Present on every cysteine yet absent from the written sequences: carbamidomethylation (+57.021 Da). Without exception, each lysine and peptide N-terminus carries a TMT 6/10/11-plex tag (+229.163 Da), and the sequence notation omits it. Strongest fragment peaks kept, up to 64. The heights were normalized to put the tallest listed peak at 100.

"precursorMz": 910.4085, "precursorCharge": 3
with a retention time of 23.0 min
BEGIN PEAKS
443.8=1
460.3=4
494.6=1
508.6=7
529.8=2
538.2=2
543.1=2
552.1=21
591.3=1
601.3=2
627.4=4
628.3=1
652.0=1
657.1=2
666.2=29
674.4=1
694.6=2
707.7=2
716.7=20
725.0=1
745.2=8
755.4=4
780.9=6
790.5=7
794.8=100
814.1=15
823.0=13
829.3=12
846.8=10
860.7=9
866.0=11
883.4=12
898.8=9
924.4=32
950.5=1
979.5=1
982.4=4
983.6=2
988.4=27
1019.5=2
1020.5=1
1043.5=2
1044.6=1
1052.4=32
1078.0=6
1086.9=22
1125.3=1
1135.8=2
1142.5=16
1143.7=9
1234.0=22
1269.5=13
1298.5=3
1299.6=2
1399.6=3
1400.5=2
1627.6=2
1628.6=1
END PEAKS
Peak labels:
- y5, 460.3
- y6, 627.4
- y7, 755.4
- y8, 883.4
- y9, 982.4
- y10, 1142.5
- y12, 1298.5
- y13, 1399.6
- b4, 601.3
- b7(2+), 508.6
- b8(2+), 552.1
- b10(2+), 666.2
- b11(2+), 716.7
- b12(2+), 745.2
- b13(2+), 794.8
- b15(2+), 924.4
- b16(2+), 988.4
- b17(2+), 1052.4
- b20(2+), 1234.0
- b21(2+), 1269.5
- b18-98(2+), 1086.9
- y6 iso1, 628.3
- y10 iso1, 1143.7
- y12 iso1, 1299.6
- y13 iso1, 1400.5
Best match: QGADREESPMTGVCVQQS(+79.97)PVASS, probability 70%; QGADREESPMTGVCVQQSPVASS(+79.97), probability 25%
The site of the modification is ambiguous.
Species: Homo sapiens

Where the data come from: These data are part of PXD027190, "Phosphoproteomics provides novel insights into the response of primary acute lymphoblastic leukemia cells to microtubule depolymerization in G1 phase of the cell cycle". Species sampled: Homo sapiens. The sample: strain: ALL-5 primary acute lymphoblastic leukemia cells; material: cells (G1 phase, elutriated); health: acute lymphoblastic leukemia; medium: Iscove's Modified Dulbecco's Medium with supplements; extract: phosphopeptide enriched (TiO2 and Fe-NTA). The peptides result from digestion with trypsin. For these measurements the instrument was Orbitrap Fusion Lumos. Expect fragment mass errors of up to 0.5 m/z.